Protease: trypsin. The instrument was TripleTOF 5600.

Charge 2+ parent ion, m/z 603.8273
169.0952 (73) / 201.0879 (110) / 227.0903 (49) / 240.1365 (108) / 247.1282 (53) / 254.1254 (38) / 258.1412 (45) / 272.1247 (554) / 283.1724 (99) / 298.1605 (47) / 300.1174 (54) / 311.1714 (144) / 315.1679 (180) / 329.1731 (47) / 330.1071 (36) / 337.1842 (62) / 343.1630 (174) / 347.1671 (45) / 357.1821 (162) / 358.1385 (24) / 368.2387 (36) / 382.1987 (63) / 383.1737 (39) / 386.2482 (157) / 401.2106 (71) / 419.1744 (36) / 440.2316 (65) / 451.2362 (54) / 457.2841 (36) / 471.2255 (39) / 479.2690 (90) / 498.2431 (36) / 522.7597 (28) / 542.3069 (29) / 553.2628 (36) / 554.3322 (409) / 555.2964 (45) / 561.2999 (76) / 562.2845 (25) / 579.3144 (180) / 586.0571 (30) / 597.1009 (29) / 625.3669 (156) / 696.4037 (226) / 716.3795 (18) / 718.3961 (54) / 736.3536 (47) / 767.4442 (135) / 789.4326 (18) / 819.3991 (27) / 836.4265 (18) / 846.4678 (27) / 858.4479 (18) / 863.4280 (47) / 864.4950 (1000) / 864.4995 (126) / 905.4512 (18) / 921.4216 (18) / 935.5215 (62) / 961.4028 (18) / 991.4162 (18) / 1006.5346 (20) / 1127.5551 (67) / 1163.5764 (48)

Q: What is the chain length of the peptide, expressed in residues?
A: It contains 14 residues.

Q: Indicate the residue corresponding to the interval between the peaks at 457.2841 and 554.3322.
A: The two peaks differ by 97.0481; this matches proline (P), residue mass 97.0528.

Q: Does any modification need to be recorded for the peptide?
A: No, nothing to report.

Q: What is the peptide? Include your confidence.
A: AEAAPAAAPAPAAK (99%)

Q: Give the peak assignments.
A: [(201.09, "b2"), (240.14, "int. AAP"), (272.12, "b3"), (311.17, "int. AAPA"), (315.17, "a4"), (343.16, "b4"), (457.28, "y5"), (554.33, "y6"), (625.37, "y7"), (696.40, "y8"), (767.44, "y9"), (864.50, "y10")]